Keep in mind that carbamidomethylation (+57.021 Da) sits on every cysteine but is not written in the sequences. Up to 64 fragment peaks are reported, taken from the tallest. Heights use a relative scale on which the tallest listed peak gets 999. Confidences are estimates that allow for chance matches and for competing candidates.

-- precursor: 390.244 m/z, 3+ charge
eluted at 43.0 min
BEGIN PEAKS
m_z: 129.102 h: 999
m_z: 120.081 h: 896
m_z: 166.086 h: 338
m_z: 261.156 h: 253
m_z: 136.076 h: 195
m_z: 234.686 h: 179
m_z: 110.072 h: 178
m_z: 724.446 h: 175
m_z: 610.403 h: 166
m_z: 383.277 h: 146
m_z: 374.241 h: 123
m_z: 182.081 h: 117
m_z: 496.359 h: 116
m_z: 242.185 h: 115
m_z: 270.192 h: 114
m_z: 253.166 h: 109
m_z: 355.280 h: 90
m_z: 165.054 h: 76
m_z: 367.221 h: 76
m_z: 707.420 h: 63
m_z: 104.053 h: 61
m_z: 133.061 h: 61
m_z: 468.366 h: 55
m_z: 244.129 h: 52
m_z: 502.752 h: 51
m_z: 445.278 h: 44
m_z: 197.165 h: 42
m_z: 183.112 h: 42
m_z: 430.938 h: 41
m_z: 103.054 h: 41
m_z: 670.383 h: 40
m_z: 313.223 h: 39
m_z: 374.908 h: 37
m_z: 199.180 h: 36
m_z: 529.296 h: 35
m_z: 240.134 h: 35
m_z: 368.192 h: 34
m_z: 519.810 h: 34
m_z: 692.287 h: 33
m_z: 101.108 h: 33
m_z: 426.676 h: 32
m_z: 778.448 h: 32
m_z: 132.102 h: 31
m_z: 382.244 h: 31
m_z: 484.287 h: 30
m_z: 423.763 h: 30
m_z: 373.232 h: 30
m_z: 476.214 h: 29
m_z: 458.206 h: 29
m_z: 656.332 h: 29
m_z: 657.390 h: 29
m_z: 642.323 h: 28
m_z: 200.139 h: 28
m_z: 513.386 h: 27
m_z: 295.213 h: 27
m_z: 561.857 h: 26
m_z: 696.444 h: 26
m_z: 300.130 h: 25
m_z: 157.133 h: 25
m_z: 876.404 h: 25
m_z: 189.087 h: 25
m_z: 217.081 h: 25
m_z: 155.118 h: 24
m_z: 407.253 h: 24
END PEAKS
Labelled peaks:
y1 +N 133.061
y2 +K 261.156
y3 +I 374.241
y4 +A 445.278
b2 +IR 270.192
b3 +L 383.277
b4 +I 496.359
b5 +N 610.403
b6 +N 724.446
y2-NH3 244.129
y6-NH3 656.332
y9-NH3(2+) 519.810
b2-NH3 253.166
b6-NH3 707.420
a3 355.280
a4 468.366
internal NNA 300.130
internal AIK 313.223
K immonium 101.108
First choice: IRLINNAIKN (prob. 99%)
PTMs: none
Intensity explained: 29%
Cleavages seen: 8 of 9
Peptide ends: one end was not made by the enzyme

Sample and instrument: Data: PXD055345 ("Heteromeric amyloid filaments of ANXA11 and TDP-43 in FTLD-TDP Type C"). The sample was obtained from Homo sapiens. Sample conditions: material: prefrontal cortex, sarkosyl-insoluble filament extract; clinical group: FTLD-TDP type C; extract: sarkosyl-insoluble, chymotrypsin digest; fraction: 2. Proteins were cut into peptides with chymotrypsin. Precursors were fragmented using HCD; instrument: Q Exactive Plus.